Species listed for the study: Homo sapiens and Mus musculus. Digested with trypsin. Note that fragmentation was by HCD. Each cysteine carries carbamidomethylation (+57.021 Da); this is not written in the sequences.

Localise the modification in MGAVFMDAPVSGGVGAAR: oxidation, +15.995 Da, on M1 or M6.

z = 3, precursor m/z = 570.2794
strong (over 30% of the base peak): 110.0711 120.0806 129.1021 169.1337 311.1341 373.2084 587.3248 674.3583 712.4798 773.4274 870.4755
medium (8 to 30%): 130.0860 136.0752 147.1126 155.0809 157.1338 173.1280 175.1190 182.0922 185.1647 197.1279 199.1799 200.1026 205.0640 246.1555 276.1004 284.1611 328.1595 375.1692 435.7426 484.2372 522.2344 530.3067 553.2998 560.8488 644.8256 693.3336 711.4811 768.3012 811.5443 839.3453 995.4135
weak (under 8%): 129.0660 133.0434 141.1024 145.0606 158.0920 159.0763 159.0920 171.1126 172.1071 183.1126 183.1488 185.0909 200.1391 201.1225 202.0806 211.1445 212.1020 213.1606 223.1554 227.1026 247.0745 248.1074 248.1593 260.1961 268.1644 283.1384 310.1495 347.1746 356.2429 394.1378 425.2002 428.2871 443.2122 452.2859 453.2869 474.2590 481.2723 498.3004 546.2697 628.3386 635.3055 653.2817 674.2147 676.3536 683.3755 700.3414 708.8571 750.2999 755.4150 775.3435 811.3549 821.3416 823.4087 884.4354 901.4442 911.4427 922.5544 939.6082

Evidence: b2 at 205.0640, b3 at 276.1004 and b5 at 522.2344. Fits M1. Does not fit M6. The modification is assigned to M1: M(+15.99)GAVFMDAPVSGGVGAAR.

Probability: 90%
Ions assigned: 120.0806 Imm-F | 158.0920 y1-NH3 | 175.1190 y1 | 200.1026 internal GAA | 202.0806 internal SGG | 205.0640 b2 | 212.1020 b3-CH4SO | 246.1555 y2 | 248.1074 a3 | 268.1644 internal APV | 276.1004 b3 | 284.1611 internal PVS | 347.1746 a4 | 375.1692 b4 | 435.7426 y10²⁺ | 522.2344 b5 | 530.3067 y6 | 587.3248 y7 | 653.2817 b6 | 674.3583 y8 | 708.8571 y15-NH3²⁺ | 750.2999 b7-H2O | 755.4150 y9-H2O | 768.3012 b7 | 773.4274 y9 | 775.3435 b8-CH4SO | 839.3453 b8 | 870.4755 y10